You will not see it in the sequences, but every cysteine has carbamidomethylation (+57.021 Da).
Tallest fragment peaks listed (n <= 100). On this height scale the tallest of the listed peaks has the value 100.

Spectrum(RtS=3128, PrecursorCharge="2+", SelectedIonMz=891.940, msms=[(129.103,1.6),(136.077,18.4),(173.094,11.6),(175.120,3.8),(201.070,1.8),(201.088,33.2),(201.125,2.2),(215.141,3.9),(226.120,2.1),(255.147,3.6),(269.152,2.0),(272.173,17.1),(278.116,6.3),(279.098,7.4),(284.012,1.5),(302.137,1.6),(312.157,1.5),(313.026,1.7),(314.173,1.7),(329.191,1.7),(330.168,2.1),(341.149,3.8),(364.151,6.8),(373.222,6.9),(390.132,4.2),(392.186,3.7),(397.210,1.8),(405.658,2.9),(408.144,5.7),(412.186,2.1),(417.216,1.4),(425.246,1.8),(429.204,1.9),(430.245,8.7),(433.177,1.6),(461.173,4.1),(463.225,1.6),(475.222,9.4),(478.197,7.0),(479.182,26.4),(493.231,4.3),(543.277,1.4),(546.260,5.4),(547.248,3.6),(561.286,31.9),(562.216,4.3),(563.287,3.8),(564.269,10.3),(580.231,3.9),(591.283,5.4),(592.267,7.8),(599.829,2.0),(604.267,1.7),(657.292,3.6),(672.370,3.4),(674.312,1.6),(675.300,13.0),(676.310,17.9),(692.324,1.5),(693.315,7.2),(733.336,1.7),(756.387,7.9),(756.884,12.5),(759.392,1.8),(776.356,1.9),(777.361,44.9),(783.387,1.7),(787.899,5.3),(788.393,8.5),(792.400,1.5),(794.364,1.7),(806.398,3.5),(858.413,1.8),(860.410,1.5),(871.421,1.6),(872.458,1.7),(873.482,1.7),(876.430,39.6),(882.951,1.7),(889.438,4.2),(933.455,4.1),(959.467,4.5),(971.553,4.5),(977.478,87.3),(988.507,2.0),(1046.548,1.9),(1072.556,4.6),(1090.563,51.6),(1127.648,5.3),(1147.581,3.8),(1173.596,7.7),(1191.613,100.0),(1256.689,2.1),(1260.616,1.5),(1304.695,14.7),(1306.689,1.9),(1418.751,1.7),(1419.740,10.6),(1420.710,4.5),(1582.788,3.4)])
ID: AEYN[Deamidated]ITLTVTDMGTPR (50%); alternatively AEYN[Deamidated]ITITVTDMGTPR (50%)
The sequence fits with Ile and with Leu.
Neutral mass: 1781.865 Da
Fragment assignments for the leading candidate:
mz,ion
136.08,Imm-Y
173.09,a2
175.12,y1
201.09,b2
201.13,int(TV)
215.14,int(IT)
255.15,y2-NH3
272.17,y2
279.10,int(YN[Deamidated])
312.16,int(N[Deamidated]IT-H2O)
330.17,int(N[Deamidated]IT)
364.15,b3
373.22,y3
390.13,int(EYN[Deamidated]-H2O)
392.19,int(YN[Deamidated]I)
408.14,int(EYN[Deamidated])
430.25,y4
461.17,b4-H2O
479.18,b4
493.23,int(YN[Deamidated]IT)
543.28,y5-H2O
561.29,y5
564.27,a5
592.27,b5
675.30,b6-H2O
676.31,y6
693.32,b6
777.36,y7
783.39,y14-NH3^2+
788.39,b7-H2O
806.40,b7
858.41,y8-H2O
876.43,y8
889.44,b8-H2O
959.47,y9-H2O
977.48,y9
988.51,b9-H2O
1072.56,y10-H2O
1090.56,y10
1173.60,y11-H2O
1191.61,y11
1304.70,y12
1582.79,y14

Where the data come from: The sample was obtained from Homo sapiens. Proteins were cut into peptides with trypsin. The method of fragmentation was HCD.